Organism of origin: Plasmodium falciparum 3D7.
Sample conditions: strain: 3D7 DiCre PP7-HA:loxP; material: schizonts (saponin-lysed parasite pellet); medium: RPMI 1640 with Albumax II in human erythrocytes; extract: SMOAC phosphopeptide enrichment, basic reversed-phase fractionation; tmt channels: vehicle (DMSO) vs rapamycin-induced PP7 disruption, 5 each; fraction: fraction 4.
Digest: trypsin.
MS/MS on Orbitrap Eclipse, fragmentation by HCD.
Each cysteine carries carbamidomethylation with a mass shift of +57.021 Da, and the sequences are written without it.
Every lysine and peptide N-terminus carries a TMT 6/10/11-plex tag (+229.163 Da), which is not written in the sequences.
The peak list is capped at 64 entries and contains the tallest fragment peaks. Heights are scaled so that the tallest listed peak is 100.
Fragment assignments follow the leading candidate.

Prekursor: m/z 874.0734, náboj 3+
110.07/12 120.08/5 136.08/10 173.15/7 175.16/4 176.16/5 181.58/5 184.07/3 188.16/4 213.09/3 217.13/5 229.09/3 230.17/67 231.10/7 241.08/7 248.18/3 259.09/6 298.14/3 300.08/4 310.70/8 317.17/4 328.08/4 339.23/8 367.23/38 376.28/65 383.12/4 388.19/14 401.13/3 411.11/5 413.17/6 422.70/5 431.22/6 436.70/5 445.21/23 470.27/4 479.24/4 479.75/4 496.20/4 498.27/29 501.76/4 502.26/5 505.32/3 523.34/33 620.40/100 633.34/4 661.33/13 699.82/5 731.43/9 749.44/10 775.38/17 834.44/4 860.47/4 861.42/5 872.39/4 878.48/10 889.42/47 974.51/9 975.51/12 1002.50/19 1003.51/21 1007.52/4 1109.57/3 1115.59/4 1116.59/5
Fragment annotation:
110.07,Imm-H
120.08,Imm-F
136.08,Imm-Y
213.09,int TE-H2O
229.09,int NN
230.17,tag ion
231.10,int TE
241.08,int EE-H2O
259.09,int EE
310.70,y3^2
339.23,a1
367.23,b1
376.28,y1
388.19,b4^2
436.70,b5-NH3^2
445.21,b5^2
470.27,a2
498.27,b2
501.76,b6^2
502.26,b6^2 M+1
523.34,y2
620.40,y3
633.34,a3
661.33,b3
731.43,y4-H2O
749.44,y4
775.38,b4
860.47,y5-H2O
861.42,a5
872.39,b5-NH3
878.48,y5
889.42,b5
974.51,a6
1002.50,b6
1003.51,b6 M+1
1007.52,y6
1115.59,b7
Call: HMYNNILS[+79.9663]DDTEEEPFK (prob. 0.75); or HMYNNILSDDT[+79.9663]EEEPFK (prob. 0.20)
Protein's organism: Plasmodium falciparum